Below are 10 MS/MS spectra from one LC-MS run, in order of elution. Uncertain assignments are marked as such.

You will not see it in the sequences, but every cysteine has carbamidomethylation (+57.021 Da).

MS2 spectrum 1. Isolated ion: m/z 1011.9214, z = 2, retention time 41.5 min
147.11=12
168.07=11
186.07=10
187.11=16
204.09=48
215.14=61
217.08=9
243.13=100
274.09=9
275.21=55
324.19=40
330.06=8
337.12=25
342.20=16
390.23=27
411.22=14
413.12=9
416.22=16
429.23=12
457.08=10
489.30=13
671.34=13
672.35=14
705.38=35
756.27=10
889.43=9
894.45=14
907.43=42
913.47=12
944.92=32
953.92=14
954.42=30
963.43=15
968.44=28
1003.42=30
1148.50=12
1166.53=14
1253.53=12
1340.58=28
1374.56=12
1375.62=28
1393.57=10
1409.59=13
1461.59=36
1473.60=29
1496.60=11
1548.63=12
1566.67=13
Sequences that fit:
* ELVSSS(ph)SSGSDSDSEVDKK	tentative
* ELVSS(ph)SSSGSDSDSEVDKK	doubtful
* ELVS(ph)SSSSGSDSDSEVDKK	doubtful
* ELVSSSS(ph)SGSDSDSEVDKK	doubtful
Protein: Activated RNA polymerase II transcriptional coactivator p15 (SUB1, F7AF44)
Protein positions: 6-24
Organism: Macaca mulatta
Precursor neutral mass: 2021.828 Da
Matched peaks (best match): 147.11 y1, 187.11 int VS, 215.14 a2, 217.08 int SE, 243.13 b2, 275.21 y2, 324.19 b3-H2O, 342.20 b3, 390.23 y3, 411.22 b4-H2O, 429.23 b4, 489.30 y4, 705.38 y6, 889.43 y8-H2O, 907.43 y8, 1003.42 parent-NH3++, 1148.50 y11-H2O, 1166.53 y11, 1253.53 y12, 1340.58 y13, 1409.59 y14-H3PO4

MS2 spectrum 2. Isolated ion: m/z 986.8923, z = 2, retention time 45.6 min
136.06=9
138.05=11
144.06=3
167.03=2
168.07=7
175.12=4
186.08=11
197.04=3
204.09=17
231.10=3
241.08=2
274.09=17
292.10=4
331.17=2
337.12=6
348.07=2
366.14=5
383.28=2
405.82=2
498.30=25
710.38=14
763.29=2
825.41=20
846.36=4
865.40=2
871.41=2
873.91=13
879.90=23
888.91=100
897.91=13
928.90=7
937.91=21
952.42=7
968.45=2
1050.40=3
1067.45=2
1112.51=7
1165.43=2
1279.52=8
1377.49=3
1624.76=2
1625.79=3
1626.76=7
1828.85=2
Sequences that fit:
* LLRDPDDASEAHGS(ph)S(ph)SR	tentative
* LLRDPDDASEAHGS(ph)SS(ph)R	doubtful
Precursor neutral mass: 1971.770 Da
Matched peaks (best match): 175.12 y1, 331.17 y3-H3PO4, 383.28 b3, 498.30 b4, 710.38 b6, 763.29 y7-H3PO4, 825.41 b7, 937.91 parent-H3PO4++, 1050.40 y10-H3PO4, 1112.51 b10, 1165.43 y11-H3PO4, 1377.49 y13-H3PO4

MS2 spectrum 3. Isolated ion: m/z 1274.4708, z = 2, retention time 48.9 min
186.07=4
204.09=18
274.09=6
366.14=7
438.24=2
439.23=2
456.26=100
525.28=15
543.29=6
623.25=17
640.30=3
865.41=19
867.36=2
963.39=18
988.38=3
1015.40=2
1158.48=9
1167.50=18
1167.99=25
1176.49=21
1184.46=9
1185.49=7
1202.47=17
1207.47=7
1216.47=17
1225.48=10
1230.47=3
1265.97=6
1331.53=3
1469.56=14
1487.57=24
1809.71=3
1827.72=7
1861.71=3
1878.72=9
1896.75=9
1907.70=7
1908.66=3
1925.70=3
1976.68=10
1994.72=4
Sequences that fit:
* EEVDEDRDVDESS(ph)PQDS(ph)PPSR	fairly confident
Explained intensity: 57%
Backbone bonds with an ion: 6 of 20
Precursor neutral mass: 2546.927 Da
Order taken from the database: E1-D8, V9-D10, S12-S13, P14-D16, P18-R21
Matched peaks: 438.24 y4-H2O, 439.23 y4-NH3, 456.26 y4, 525.28 y5-H3PO4, 623.25 y5, 640.30 y6-H3PO4, 865.41 y8-H3PO4, 867.36 y15-H3PO4++, 963.39 y8, 988.38 b8, 1184.46 b10-H2O, 1202.47 b10, 1225.48 parent-H3PO4++, 1265.97 parent-NH3++, 1331.53 b11, 1487.57 b13-H3PO4, 1827.72 b16-H3PO4, 1908.66 b16-NH3, 1925.70 b16, 1994.72 b17-H3PO4

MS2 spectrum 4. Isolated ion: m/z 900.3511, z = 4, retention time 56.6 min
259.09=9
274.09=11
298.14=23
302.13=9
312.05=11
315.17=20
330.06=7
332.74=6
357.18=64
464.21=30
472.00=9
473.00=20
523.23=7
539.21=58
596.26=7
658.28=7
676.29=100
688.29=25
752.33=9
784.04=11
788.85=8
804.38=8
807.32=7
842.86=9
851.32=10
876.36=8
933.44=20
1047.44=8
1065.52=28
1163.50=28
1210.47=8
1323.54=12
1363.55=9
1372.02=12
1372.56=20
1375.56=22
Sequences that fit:
* NLESEGKPEDEGS(ph)TEDEAKS(ph)DEEEKPDMEGK	tentative
* NLESEGKPEDEGST(ph)EDEAKS(ph)DEEEKPDMEGK	doubtful
* NLES(ph)EGKPEDEGSTEDEAKS(ph)DEEEKPDMEGK	doubtful
Protein: Transcription elongation factor A like 5 (TCEAL5, F6XD25)
Protein positions: 17-47
Organism: Macaca mulatta
Precursor neutral mass: 3597.375 Da
Matched peaks (best match): 259.09 int EE, 315.17 y3-H2O, 357.18 b3, 464.21 y4, 523.23 y9-NH3++, 596.26 y10++, 658.28 y6-H2O, 676.29 y6, 688.29 y12-H3PO4++, 752.33 y13-H3PO4++, 804.38 y7, 933.44 y8, 1372.02 y24-H3PO4++, 1375.56 y12-H3PO4

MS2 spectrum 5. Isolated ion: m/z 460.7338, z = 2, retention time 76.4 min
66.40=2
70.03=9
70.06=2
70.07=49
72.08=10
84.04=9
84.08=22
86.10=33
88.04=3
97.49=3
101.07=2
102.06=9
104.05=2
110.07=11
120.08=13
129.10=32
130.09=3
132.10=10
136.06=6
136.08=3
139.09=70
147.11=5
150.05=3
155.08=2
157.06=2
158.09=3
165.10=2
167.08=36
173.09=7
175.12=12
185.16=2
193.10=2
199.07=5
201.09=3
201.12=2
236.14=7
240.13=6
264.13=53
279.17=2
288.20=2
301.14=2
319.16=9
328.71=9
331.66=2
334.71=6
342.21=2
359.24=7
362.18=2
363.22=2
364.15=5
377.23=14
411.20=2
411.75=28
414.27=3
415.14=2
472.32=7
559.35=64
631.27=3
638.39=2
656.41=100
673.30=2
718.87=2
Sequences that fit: unassigned
Precursor neutral mass: 919.453 Da

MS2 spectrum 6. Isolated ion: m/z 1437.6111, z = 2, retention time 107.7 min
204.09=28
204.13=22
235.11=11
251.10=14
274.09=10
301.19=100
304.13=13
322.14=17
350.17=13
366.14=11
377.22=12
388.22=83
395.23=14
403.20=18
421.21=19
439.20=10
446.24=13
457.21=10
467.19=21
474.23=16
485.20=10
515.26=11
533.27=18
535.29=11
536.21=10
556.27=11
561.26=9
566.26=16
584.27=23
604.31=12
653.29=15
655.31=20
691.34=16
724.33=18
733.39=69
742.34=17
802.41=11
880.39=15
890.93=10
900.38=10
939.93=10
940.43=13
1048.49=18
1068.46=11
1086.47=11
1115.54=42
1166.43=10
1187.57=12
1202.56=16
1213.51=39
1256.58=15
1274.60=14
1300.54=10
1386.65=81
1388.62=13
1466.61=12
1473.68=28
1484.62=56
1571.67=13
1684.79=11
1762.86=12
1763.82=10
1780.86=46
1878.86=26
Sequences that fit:
* AYSYVASSS(ph)PPLSPSSPSES(ph)PTFSPGK	leaning
* AYSYVASS(ph)SPPLSPSSPSES(ph)PTFSPGK	doubtful
Precursor neutral mass: 2873.208 Da
Matched peaks (best match): 204.13 y2, 235.11 b2, 251.10 int YS, 301.19 y3, 304.13 b3-H2O, 322.14 b3, 350.17 int SYV, 388.22 y4, 395.23 int PPLS, 421.21 int SYVA, 457.21 a4, 467.19 b4-H2O, 485.20 b4, 535.29 y5, 556.27 a5, 566.26 b5-H2O, 584.27 b5, 655.31 b6, 724.33 b7-H2O, 733.39 y7, 742.34 b7, 802.41 y8-H3PO4, 890.93 y18-H3PO4++, 900.38 y8, 939.93 y18++, 940.43 y18++ isotope, 1115.54 y11-H3PO4, 1202.56 y12-H3PO4, 1213.51 y11, 1300.54 y12, 1386.65 y14-H3PO4, 1388.62 parent-H3PO4++, 1466.61 y14-H2O, 1473.68 y15-H3PO4, 1484.62 y14, 1571.67 y15, 1780.86 y18-H3PO4, 1878.86 y18

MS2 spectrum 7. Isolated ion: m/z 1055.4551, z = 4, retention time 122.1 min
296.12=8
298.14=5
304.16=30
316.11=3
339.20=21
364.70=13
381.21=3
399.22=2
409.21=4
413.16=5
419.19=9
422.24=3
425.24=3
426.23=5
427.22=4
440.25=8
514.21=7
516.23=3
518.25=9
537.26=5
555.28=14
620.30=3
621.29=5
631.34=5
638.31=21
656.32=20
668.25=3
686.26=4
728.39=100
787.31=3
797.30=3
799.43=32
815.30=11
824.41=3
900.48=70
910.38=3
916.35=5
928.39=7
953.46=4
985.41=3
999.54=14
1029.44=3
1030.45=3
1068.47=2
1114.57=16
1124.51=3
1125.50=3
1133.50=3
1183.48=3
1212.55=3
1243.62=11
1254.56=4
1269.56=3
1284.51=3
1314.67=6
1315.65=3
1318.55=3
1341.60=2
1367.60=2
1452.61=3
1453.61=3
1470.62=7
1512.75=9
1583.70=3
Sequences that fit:
* ESPLQTPAEDGSEELGSETSDAKS(ph)T(ph)PTAEDVTAPLVDER	doubtful
* ESPLQTPAEDGSEELGS(ph)ETSDAKST(ph)PTAEDVTAPLVDER	doubtful
* ESPLQTPAEDGSEELGSETS(ph)DAKST(ph)PTAEDVTAPLVDER	doubtful
* ESPLQTPAEDGSEELGS(ph)ETSDAKS(ph)TPTAEDVTAPLVDER	doubtful
Precursor neutral mass: 4217.791 Da
Matched peaks (best match): 296.12 b3-H2O, 298.14 int PAE, 304.16 y2, 316.11 int AED, 339.20 int PLQ, 364.70 y6++, 399.22 a4, 409.21 b4-H2O, 413.16 int PAED, 419.19 y3, 425.24 int PLVD, 426.23 int SPLQ, 427.22 b4, 440.25 int PLQT, 514.21 int PTAED, 518.25 y4, 537.26 b5-H2O, 555.28 b5, 631.34 y5, 638.31 b6-H2O, 656.32 b6, 728.39 y6, 799.43 y7, 824.41 b8, 900.48 y8, 953.46 b9, 999.54 y9, 1030.45 y18++, 1068.47 b10, 1114.57 y10, 1125.50 b11, 1212.55 b12, 1243.62 y11, 1269.56 y24-H3PO4++, 1314.67 y12, 1318.55 y24++, 1341.60 b13, 1452.61 b14-H2O, 1453.61 b14-NH3, 1470.62 b14, 1512.75 y14, 1583.70 b15

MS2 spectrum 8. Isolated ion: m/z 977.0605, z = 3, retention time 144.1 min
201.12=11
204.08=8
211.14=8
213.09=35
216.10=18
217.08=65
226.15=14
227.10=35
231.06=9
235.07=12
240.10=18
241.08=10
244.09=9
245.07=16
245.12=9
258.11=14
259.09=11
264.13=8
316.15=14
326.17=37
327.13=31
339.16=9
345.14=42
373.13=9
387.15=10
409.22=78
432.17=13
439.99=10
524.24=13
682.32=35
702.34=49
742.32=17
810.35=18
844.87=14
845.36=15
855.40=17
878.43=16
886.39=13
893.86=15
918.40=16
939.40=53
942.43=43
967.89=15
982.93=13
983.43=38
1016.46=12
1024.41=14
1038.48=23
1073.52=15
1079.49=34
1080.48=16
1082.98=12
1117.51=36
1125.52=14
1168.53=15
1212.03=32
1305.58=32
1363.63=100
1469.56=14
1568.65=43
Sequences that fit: none found
Precursor neutral mass: 2928.160 Da

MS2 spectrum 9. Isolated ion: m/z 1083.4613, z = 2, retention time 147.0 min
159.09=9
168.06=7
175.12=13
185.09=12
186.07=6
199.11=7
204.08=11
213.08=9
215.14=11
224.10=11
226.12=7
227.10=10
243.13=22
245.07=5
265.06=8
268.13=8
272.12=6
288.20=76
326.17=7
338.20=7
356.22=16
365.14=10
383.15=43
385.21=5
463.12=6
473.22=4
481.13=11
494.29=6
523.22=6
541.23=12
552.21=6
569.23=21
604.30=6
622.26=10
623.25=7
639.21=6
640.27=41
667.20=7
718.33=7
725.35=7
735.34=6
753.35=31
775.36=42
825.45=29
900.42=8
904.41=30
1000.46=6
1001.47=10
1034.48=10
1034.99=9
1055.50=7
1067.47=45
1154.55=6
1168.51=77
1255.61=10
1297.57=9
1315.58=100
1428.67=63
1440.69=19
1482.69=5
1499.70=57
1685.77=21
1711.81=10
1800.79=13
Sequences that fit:
* S(ph)PTDWALFTYEGNSNDIR	fairly confident
Explained intensity: 69%
Backbone bonds with an ion: 12 of 17
Precursor neutral mass: 2164.908 Da
Order taken from the database: S1-P2, T3-D4, G12-N13, S14-D16
Matched peaks: 159.09 immonium W, 175.12 y1, 199.11 int PT, 265.06 b2, 268.13 b3-H3PO4, 288.20 y2, 383.15 b4-H3PO4, 463.12 b4-H2O, 481.13 b4, 569.23 b5-H3PO4, 604.30 y5, 639.21 a5, 640.27 b6-H3PO4, 667.20 b5, 753.35 b7-H3PO4, 775.36 y7, 900.42 b8-H3PO4, 904.41 y8, 1001.47 b9-H3PO4, 1034.48 parent-H3PO4++, 1067.47 y9, 1168.51 y10, 1297.57 y11-H2O, 1315.58 y11, 1428.67 y12, 1499.70 y13, 1685.77 y14

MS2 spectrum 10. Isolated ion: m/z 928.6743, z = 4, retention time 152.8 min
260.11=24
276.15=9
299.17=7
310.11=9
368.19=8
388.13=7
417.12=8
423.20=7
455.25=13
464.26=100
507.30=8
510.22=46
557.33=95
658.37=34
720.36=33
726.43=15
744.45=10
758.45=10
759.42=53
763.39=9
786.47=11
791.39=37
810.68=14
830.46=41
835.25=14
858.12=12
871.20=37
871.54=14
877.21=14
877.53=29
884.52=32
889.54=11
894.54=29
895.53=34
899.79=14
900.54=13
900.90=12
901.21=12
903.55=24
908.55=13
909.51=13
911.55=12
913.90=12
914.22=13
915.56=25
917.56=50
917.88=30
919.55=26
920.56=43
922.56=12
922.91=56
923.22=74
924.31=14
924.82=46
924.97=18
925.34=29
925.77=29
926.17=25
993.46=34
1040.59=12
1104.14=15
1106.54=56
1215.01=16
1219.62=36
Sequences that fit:
* GHDLSPLASDILTNTSGSMDEGDDY(ph)LPATTPALEK	doubtful
* GHDLSPLASDILTNTS(ph)GSMDEGDDYLPATTPALEK	doubtful
* GHDLSPLASDILTNTSGS(ph)MDEGDDYLPATTPALEK	doubtful
* GHDLSPLASDILTNT(ph)SGSMDEGDDYLPATTPALEK	doubtful
Precursor neutral mass: 3710.668 Da
Matched peaks (best match): 276.15 y2, 310.11 b3, 417.12 int DEGD, 423.20 b4, 455.25 y9-H2O++, 464.26 y9++, 510.22 b5, 557.33 y5, 658.37 y6, 720.36 b7, 759.42 y7, 791.39 b8, 830.46 y8, 993.46 b10, 1040.59 y10, 1106.54 b11, 1215.01 b24++, 1219.62 b12

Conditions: The study's record names Macaca mulatta and Rattus norvegicus. Experimental condition: material: dorsolateral prefrontal cortex; time: 19.5 years of age; age group: aged, low tau phosphorylation; extract: heat-stable fraction, TiO2 phosphopeptide enrichment. The proteins had been digested by trypsin. Tandem mass spectra were obtained on Q Exactive.